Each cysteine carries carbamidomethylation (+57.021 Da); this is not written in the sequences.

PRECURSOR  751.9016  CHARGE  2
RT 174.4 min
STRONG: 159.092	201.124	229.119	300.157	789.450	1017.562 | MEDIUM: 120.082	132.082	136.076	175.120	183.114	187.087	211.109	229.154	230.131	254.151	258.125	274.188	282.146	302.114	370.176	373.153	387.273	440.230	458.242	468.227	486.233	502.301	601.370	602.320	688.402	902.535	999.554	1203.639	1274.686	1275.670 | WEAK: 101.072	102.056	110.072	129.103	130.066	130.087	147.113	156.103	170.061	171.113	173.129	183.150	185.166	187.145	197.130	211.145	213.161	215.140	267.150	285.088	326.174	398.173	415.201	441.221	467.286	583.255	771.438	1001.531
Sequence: EVAWN[+0.9840]LTSVDLVR (0.99)
PTMs: deamidation on N5
Formula: C67H107N17O22
Matched intensity: 79%
Cleavages seen: 11 of 12
Protein match: Peroxisomal acyl-coenzyme A oxidase 1 (ACOX1, Q15067)
Species: Homo sapiens
Precursor neutral mass: 1501.789 Da
Residues whose order the peaks leave open: E1-V2
Fragment matches: 102.056 [a1]; 159.092 [imm(W)]; 171.113 [int(VA)]; 175.120 [y1]; 185.166 [int(LV-CO)]; 187.145 [int(LT-CO)]; 197.130 [int(LT-H2O)]; 201.124 [a2]; 211.109 [b2-H2O]; 213.161 [int(LV)]; 215.140 [int(LT)]; 229.119 [b2]; 230.131 [int(AW-CO)]; 258.125 [int(AW)]; 274.188 [y2]; 282.146 [b3-H2O]; 300.157 [b3]; 302.114 [int(WN[+0.9840])]; 373.153 [int(AWN[+0.9840])]; 387.273 [y3]; 415.201 [int(WN[+0.9840]L)]; 458.242 [a4]; 468.227 [b4-H2O]; 486.233 [b4]; 502.301 [y4]; 583.255 [b5-H2O]; 601.370 [y5]; 602.320 [y10++]; 688.402 [y6]; 771.438 [y7-H2O]; 789.450 [y7]; 902.535 [y8]; 999.554 [y9-H2O]; 1017.562 [y9]; 1203.639 [y10]; 1274.686 [y11]

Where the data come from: The sample derives from Homo sapiens. Recorded for this sample: method: Q Exactive, LC-MS/MS. Peptides were produced with trypsin as the protease. The fragmentation method was HCD.